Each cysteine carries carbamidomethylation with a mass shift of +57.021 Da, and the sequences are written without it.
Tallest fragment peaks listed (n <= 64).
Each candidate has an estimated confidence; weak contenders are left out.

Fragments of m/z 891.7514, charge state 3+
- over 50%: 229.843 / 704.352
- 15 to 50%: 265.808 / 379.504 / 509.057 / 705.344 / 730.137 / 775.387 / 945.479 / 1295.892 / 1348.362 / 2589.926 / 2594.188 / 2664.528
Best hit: GFAFCEYLDPNVTDVAVAGLNNMR, 60%; else something else, 40%
Measured neutral mass: 2672.232 Da
Assignments: y6 (704.35), y7 (775.39), y9 (945.48)

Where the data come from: The sample was sourced from Toxoplasma gondii GT1. The enzyme used for digestion was trypsin. Instrument = Q Exactive Plus.